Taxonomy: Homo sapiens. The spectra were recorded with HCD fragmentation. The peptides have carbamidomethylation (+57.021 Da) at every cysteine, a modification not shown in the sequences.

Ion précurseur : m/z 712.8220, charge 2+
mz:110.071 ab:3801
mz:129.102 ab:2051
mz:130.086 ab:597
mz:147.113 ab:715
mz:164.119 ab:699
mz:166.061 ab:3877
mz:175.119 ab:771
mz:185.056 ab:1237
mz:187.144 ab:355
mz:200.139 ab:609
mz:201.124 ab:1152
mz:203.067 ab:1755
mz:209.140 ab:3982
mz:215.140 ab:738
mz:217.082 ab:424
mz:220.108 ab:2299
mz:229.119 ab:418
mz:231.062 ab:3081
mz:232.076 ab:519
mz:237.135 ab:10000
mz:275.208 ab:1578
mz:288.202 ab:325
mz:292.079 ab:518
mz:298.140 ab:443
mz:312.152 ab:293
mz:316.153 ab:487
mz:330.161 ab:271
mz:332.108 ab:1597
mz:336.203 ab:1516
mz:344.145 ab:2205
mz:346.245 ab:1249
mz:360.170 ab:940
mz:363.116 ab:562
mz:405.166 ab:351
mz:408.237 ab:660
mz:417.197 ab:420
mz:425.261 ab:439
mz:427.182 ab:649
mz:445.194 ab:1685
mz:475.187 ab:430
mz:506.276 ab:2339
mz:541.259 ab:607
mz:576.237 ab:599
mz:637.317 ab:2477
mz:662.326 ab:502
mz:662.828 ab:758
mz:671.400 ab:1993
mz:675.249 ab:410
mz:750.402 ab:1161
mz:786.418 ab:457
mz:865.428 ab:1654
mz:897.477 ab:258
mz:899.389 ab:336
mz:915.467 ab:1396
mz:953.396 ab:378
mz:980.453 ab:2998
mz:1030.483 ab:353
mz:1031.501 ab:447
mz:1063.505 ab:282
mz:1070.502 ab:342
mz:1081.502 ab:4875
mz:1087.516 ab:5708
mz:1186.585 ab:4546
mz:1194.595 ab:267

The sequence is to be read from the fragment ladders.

Precursor neutral mass is 1423.629 Da (m/z 712.8220, charge state 2+).

y series, C-terminal residue first, counted from water plus a proton (19.018):
y1 147.113: +128.095 = K
y2 275.208: +128.095 = K
y3 346.245: +71.037 = A
y4 506.276: +160.031 = C(+57.02)
y5 637.317: +131.041 = M
y6 750.402: +113.085 = L/I
y7 865.428: +115.026 = D
y8 980.453: +115.025 = D
y9 1081.502: +101.049 = T
y10 1194.595: +113.093 = L/I
Last y ion to MH+: 230.04 = a gap consistent with D + D

b fragments, read from the N-terminus, starting with one proton (1.007):
b2 231.062: +230.055 = a gap consistent with D + D
b3 344.145: +113.083 = L/I
b4 445.194: +101.049 = T
b6 675.249: +230.055 = a gap consistent with D + D

The steps fix (230.055 Da)LTDDLMCAKK, where a mass stands for residues that they leave open. L is written for L/I.

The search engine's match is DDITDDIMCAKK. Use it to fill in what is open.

DD weighs 230.054, for the gap of 230.055.
Whole peptide: calculated 1423.632 Da, measured 1423.629.

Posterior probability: 99%
Peaks accounted for: y1-H2O = 129.102 | y1-NH3 = 130.086 | y1 = 147.113 | a2 = 203.067 | b2 = 231.062 | y2 = 275.208 | a3 = 316.153 | TDD internal = 332.108 | b3 = 344.145 | y3 = 346.245 | CAK internal = 360.170 | MCA internal = 363.116 | IMC internal = 405.166 | a4 = 417.197 | b4-H2O = 427.182 | b4 = 445.194 | DDIM internal = 475.187 | y4 = 506.276 | y9^2+ = 541.259 | y5 = 637.317 | b6 = 675.249 | y6 = 750.402 | y7 = 865.428 | y8 = 980.453 | y9 = 1081.502 | y10 = 1194.595